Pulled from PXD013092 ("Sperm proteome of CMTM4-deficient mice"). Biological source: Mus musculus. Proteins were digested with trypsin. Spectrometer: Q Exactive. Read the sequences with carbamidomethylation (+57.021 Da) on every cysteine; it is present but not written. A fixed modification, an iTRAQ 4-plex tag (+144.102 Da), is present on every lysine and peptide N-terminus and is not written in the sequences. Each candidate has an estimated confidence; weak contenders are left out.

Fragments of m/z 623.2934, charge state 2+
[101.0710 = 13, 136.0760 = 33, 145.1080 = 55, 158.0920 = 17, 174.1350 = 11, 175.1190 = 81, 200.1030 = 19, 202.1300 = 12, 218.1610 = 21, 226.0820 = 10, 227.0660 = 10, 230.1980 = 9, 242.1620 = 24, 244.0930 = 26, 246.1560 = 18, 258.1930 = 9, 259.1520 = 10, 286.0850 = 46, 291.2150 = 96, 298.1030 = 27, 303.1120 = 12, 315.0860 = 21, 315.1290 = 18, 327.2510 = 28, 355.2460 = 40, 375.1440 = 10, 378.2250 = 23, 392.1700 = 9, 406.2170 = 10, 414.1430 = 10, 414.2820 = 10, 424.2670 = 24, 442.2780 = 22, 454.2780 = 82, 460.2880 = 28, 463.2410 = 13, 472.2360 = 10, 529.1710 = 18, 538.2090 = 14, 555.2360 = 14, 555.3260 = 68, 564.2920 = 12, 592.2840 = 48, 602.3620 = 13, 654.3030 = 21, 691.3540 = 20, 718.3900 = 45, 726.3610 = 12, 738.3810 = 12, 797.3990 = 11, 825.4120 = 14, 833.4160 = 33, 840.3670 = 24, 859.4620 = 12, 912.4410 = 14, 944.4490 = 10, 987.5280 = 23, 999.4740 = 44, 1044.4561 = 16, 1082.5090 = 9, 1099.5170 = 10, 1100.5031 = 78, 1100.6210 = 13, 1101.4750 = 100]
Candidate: GGFGEVYGCR
Match probability: 99%
PTMs: only the fixed ones | Elemental formula: C51[13C]3H80N15[15N]O16S | Measured neutral mass: 1244.572 Da
Peak labels:
mz,ion
175.1190,y1
145.1080,whole tag
592.2840,b5
136.0760,Y immonium
840.3670,y7
378.2250,a3
654.3030,y5
691.3540,b6
158.0920,y1-NH3
1044.4561,y9
555.2360,y4
538.2090,y4-NH3
463.2410,b4
564.2920,a5
202.1300,b1
174.1350,a1
375.1440,y3-NH3
259.1520,b2
406.2170,b3
392.1700,y3